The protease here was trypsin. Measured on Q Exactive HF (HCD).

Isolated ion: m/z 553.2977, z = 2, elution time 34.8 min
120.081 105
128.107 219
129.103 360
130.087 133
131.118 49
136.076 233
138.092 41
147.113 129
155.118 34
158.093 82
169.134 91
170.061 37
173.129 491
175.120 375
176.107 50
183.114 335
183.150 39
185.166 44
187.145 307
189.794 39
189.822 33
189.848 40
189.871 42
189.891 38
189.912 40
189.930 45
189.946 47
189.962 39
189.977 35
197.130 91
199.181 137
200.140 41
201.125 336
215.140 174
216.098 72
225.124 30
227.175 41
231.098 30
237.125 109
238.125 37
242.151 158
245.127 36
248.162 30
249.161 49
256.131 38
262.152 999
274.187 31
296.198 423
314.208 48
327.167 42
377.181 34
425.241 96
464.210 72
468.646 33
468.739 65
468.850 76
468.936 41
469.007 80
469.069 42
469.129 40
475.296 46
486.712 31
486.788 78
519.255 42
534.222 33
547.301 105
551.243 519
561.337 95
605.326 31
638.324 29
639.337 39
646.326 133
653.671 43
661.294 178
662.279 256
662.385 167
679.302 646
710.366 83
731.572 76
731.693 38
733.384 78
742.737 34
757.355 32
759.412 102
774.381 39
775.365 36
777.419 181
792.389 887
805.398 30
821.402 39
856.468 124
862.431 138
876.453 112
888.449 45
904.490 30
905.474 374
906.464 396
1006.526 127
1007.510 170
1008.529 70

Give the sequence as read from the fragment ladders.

The precursor ion at m/z 553.2977 carries charge 2+, so its neutral mass is 1104.581 Da.

y ladder as read from the C-terminus, with water plus a proton (19.018) as the base:
y1 175.120: +156.102 = R
y2 262.152: +87.032 = S
y3 377.181: +115.029 = D
y4 464.210: +87.029 = S
y5 551.243: +87.033 = S
y6 679.302: +128.059 = Q
y7 792.389: +113.087 = L/I
y8 905.474: +113.085 = L/I
y9 1006.526: +101.052 = T
From the final y ion to the full peptide (MH+): 99.06 = V

Start at 1.007 (a proton) and follow the b series from the N-terminus:
b2 201.125: +200.118 = a gap that fits L/I + S, or T + V (order open)
b3 314.208: +113.083 = L/I

Peptide match VTILQSSDSR; calc. mass 1104.578 Da. The mass differences alone cannot distinguish L from I.

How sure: secure
Fragment ions:
ion	m/z
y1-NH3	158.093
a2	173.129
y1	175.120
b2-H2O	183.114
TI-CO internal	187.145
TI-H2O internal	197.130
IL-CO internal	199.181
b2	201.125
TI internal	215.140
QS internal	216.098
IL internal	227.175
LQ internal	242.151
y2-NH3	245.127
y2	262.152
b3-H2O	296.198
b3	314.208
y3	377.181
y4	464.210
y5-NH3	534.222
y5	551.243
y6-H2O	661.294
y6-NH3	662.279
y6	679.302
y7-H2O	774.381
y7-NH3	775.365
y7	792.389
y8-NH3	888.449
y8	905.474
y9	1006.526
Further peaks fit a co-eluting peptide: VTEDTSSVLR, 2+, precursor 553.79. Ions: y5 561.337, y6 662.385, y7 777.419, y9 1007.510